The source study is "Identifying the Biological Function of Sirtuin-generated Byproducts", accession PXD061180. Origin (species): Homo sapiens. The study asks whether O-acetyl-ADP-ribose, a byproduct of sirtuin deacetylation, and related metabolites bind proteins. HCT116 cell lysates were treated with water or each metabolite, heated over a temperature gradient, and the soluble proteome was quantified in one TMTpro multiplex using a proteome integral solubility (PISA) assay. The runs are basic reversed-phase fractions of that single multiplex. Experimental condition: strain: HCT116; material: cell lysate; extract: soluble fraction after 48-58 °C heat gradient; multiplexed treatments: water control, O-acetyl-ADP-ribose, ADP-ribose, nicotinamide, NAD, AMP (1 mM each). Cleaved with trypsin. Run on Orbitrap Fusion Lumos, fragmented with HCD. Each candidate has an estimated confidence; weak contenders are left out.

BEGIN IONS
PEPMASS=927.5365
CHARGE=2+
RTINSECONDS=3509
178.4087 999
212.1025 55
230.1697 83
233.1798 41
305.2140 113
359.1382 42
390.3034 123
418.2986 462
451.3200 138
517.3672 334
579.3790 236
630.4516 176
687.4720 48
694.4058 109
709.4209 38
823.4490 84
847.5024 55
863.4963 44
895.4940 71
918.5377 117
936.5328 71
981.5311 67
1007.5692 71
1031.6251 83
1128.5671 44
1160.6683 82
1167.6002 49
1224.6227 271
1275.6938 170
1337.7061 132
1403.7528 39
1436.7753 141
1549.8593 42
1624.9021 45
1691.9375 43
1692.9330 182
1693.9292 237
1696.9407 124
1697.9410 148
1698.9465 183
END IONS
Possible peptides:
#1 (+304.21)-IVIGC(+57.02)ALEDQK(+304.21) | 99%
Modifications: a TMTpro tag on the N-terminus, carbamidomethylation on C5 and a TMTpro tag on K11 | Molecular formula: C69[13C]14H142N16[15N]4O24S | Monoisotopic mass: 1853.0578 Da | Error: +0.4 ppm | Matched intensity: 56% | Bond coverage: 10 of 10 | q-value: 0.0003 | Specificity: one end was not made by the enzyme
Peak assignments: 305.21 (intact tag), 390.30 (a(1)), 418.30 (b(1)), 451.32 (y(1)), 517.37 (b(2)), 579.38 (y(2)), 630.45 (b(3)), 687.47 (b(4)), 694.41 (y(3)), 823.45 (y(4)), 847.50 (b(5)), 918.54 (b(6)), 936.53 (y(5)), 1007.57 (y(6)), 1031.63 (b(7)), 1160.67 (b(8)), 1167.60 (y(7)), 1224.62 (y(8)), 1275.69 (b(9)), 1337.71 (y(9)), 1403.75 (b(10)), 1436.78 (y(10))